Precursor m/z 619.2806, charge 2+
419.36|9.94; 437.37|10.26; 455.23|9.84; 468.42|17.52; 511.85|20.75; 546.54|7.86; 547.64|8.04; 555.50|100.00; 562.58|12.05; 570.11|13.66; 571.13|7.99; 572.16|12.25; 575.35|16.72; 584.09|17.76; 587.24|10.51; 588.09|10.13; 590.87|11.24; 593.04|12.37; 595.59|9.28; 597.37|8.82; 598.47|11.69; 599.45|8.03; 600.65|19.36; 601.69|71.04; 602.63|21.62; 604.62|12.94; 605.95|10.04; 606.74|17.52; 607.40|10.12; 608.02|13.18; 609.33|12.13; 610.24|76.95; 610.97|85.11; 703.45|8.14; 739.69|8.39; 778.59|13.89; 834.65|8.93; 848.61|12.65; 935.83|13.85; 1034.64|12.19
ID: AGPSM[Oxidation]TDTAWGK, probability 0.99
Modifications: oxidation on M5
Monoisotopic mass: 1236.5445 Da
Precursor error: +1.7 ppm
Share of listed intensity explained: 33%
Cleavages seen: 6 of 11
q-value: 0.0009
Residues the ladder does not order: P3-M5, T6-D7, T8-A9, G11-K12
Peak labels:
y10++: 555.50
parent-H2O++: 610.24
y11++: 584.09
y7: 778.59
b9: 848.61
b10: 1034.64
y5: 562.58
y10-H2O++: 546.54

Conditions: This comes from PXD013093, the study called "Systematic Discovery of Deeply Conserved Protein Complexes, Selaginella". Species: Selaginella moellendorffii. Protein cleavage by trypsin. The spectra were recorded on Orbitrap Fusion Lumos. Fragment masses are of low resolution, good to about 0.5 m/z.